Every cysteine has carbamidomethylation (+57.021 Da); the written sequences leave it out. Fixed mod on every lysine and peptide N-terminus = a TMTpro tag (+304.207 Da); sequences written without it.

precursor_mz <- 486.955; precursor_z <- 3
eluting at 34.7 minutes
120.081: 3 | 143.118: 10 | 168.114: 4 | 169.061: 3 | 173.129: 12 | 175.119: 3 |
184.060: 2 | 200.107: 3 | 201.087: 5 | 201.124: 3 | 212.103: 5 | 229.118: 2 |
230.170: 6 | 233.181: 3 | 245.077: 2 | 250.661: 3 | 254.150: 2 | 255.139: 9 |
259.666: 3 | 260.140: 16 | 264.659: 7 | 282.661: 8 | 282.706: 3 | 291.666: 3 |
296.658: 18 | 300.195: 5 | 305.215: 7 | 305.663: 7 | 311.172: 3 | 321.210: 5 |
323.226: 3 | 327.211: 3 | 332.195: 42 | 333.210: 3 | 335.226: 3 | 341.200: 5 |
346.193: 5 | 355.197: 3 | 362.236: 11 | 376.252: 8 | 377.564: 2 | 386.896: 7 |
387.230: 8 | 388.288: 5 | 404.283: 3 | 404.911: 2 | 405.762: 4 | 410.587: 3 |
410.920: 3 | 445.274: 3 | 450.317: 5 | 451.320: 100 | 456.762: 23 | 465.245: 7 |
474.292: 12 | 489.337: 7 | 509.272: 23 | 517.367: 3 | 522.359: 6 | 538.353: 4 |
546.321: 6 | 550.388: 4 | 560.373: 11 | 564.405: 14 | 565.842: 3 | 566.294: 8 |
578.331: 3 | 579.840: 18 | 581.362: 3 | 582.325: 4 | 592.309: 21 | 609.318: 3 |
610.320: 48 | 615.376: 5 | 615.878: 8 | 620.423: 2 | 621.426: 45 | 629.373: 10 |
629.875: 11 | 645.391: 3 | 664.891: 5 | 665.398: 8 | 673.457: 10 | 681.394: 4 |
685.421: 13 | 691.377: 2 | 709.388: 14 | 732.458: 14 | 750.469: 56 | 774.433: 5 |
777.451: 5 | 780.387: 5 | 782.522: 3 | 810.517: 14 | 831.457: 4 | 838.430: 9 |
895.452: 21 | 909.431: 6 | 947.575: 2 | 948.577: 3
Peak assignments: y1 +K = 451.320 | y2 +L = 564.405 | y2++ = 282.706 | y3 +G = 621.426 | y4 +E = 750.469 | b1 +G = 362.236 | b2 +M(ox) = 509.272 | b3 +T = 610.320 | b4 +V = 709.388 | b5 +E = 838.430 | b6 +G = 895.452 | y4-H2O = 732.458 | b2-CH4SO = 445.274 | b3-CH4SO = 546.321 | b3-H2O = 592.309 | b4-CH4SO = 645.391 | b4-H2O = 691.377 | b5-CH4SO = 774.433 | b6-CH4SO = 831.457 | a3 = 582.325 | a4 = 681.394 | int. TV-CO = 173.129 | int. TV = 201.124 | int. VE = 229.118 | intact tag = 305.215
Peptide: GM(ox)TVEGLK (99%)
PTMs: oxidation on M2; Monoisotopic mass: 1457.8409 Da; Explained intensity: 48%; Bonds covered: 7 of 7; Protein: Bifunctional glutamate/proline--tRNA ligase (Eprs1, Q8CGC7); Position in protein: 465-472; Order taken from the database: none

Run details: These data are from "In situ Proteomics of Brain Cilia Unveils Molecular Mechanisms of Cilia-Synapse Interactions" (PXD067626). The sample comes from Mus musculus. Protein digestion was performed with trypsin. Fragmentation by HCD.